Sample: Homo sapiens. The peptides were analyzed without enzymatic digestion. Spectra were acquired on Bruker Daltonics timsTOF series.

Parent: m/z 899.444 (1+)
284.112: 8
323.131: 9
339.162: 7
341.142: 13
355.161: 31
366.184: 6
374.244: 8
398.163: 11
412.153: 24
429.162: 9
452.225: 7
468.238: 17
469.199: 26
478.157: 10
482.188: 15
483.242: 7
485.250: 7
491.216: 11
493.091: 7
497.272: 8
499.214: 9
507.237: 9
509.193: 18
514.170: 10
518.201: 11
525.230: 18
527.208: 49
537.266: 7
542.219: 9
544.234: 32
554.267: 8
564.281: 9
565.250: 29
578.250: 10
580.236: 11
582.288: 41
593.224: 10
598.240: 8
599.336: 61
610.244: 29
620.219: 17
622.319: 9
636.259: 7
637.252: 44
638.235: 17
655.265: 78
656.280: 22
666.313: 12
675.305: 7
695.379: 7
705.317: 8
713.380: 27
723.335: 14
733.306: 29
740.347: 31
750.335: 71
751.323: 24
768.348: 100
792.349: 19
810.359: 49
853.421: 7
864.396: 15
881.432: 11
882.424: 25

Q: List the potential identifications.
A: GEGGPEQLL (prob. 0.99)

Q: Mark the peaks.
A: 341.142 -> int. EGGP; 355.161 -> int. PEQ; 398.163 -> b5+; 468.238 -> int. PEQL; 499.214 -> a6+; 509.193 -> b6-H2O+; 527.208 -> b6+; 599.336 -> y5+; 637.252 -> b7-H2O+; 638.235 -> b7-NH3+; 655.265 -> b7+; 713.380 -> y7+; 740.347 -> a8+; 750.335 -> b8-H2O+; 751.323 -> b8-NH3+; 768.348 -> b8+; 881.432 -> parent-H2O+; 882.424 -> parent-NH3+

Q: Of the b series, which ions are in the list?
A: b5, b6, b7 and b8.

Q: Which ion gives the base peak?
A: Assignment for m/z 768.348: b8+, i.e. the first 8 residues (GEGGPEQL), charge 1+.

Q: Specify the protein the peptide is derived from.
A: Polycystin-1-like protein 2 (PKD1L2, Q7Z442), residues 888 to 896.

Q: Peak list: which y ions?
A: y5 and y7.